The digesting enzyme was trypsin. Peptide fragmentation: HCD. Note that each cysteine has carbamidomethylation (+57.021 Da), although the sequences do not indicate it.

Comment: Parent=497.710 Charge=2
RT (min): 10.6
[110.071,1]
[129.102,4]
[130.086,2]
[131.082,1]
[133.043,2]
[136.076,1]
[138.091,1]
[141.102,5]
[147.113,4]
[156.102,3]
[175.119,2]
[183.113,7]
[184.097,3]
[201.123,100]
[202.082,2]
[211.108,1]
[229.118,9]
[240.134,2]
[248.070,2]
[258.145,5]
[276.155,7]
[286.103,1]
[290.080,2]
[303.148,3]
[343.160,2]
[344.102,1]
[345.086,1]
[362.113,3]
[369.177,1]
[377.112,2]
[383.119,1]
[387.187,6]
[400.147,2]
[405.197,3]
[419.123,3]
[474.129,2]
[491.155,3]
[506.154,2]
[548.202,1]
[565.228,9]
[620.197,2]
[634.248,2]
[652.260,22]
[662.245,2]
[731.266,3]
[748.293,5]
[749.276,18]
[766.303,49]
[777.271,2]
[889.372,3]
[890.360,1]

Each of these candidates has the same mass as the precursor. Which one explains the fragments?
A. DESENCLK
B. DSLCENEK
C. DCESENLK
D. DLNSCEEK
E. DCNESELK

Option D, DLNSCEEK.

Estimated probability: 0.99
Assigned peaks: 147.113 y1, 276.155 y2, 405.197 y3, 565.228 y4, 652.260 y5, 766.303 y6, 229.118 b2, 343.160 b3, 129.102 y1-H2O, 130.086 y1-NH3, 258.145 y2-H2O, 387.187 y3-H2O, 548.202 y4-NH3, 634.248 y5-H2O, 748.293 y6-H2O, 749.276 y6-NH3, 211.108 b2-H2O, 201.123 a2, 202.082 internal-NS, 248.070 internal-SC, 290.080 internal-CE, 344.102 internal-NSC-H2O, 362.113 internal-NSC, 377.112 internal-SCE, 419.123 internal-CEE, 491.155 internal-NSCE, 506.154 internal-SCEE, 133.043 C(cam) immonium